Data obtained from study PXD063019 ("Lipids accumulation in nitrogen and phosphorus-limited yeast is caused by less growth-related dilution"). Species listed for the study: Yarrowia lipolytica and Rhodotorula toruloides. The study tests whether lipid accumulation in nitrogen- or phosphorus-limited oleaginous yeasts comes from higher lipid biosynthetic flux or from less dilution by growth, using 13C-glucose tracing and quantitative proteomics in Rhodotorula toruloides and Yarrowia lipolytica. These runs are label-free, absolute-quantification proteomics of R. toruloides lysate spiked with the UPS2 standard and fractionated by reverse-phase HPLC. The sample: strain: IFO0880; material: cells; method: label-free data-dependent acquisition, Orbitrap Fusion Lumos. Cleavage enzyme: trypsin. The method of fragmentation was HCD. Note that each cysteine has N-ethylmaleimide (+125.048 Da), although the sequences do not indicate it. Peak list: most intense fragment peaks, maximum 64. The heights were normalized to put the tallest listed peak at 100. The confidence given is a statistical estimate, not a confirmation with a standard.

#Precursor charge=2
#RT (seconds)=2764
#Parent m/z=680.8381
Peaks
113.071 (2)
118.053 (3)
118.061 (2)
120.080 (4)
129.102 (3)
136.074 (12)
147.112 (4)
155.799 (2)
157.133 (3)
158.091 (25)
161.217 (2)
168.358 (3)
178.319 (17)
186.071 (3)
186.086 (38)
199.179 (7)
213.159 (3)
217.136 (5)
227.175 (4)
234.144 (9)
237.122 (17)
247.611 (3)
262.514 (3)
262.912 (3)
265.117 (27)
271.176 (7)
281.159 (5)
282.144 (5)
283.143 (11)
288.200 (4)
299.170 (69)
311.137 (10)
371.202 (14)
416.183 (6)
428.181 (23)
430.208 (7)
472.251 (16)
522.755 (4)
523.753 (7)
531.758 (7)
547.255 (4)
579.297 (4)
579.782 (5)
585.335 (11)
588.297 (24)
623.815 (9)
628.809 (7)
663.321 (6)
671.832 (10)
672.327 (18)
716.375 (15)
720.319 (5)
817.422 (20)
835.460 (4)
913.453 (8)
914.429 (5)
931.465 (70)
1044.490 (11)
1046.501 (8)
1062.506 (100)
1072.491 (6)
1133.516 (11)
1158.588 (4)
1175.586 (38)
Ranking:
  NALMNTMLTHSK | firm, 99%
Modified residues: none | Formula: C56H97N17O18S2 | Theoretical neutral mass: 1359.6639 Da | Mass error: -1.6 ppm | Explained intensity: 70% | Cleavages seen: 11 of 11 | Measured neutral mass: 1359.662 Da | Order not shown by the fragments: none
Peak identities: y1-H2O 129.10 | y1 147.11 | a2 158.09 | b2 186.09 | y2 234.14 | a3 271.18 | b3-H2O 281.16 | b3-NH3 282.14 | b3 299.17 | y3 371.20 | b4 430.21 | y4 472.25 | y9-H2O^2+ 522.76 | y9^2+ 531.76 | y10-H2O^2+ 579.30 | y10-NH3^2+ 579.78 | y5 585.34 | y10^2+ 588.30 | y11^2+ 623.82 | precursor-H2O^2+ 671.83 | precursor-NH3^2+ 672.33 | y6 716.38 | y7 817.42 | y8-H2O 913.45 | y8-NH3 914.43 | y8 931.47 | y9-H2O 1044.49 | y9 1062.51 | y10 1175.59